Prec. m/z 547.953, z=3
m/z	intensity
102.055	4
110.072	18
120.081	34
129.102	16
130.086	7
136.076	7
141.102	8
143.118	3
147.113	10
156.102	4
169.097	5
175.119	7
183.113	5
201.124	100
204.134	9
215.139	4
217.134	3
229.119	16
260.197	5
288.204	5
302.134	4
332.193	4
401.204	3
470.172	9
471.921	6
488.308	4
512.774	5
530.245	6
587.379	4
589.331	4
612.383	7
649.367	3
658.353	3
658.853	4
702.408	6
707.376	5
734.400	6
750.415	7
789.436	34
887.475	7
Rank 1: DLEFIHHTGFIGGAK, high, 99%
Mods: none
Theoretical neutral mass: 1640.8311 Da
Intensity explained: 57%
Backbone bonds with an ion: 7 of 14
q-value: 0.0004
Residues whose order the peaks leave open: D1-L2, E3-I5, G9-I11, G12-A14
Explained peaks:
mz,ion
147.113,y1
332.193,y4
649.367,y7
750.415,y8
887.475,y9
512.774,y10 2+
229.119,b2
129.102,y1-H2O
130.086,y1-NH3
201.124,a2
102.055,Imm-E
110.072,Imm-H
120.081,Imm-F

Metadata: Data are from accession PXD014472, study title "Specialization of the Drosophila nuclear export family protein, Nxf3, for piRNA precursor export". organism=Drosophila melanogaster. Sample details: strain: w1118; material: ovary; genotype: wild type (control); time: 3-5 days old; treatment: Nxf3 immunoprecipitation; extract: anti-Nxf3 immunoprecipitate, on-bead trypsin digest. The peptides come from proteins digested with trypsin. Acquired on Q Exactive HF with HCD.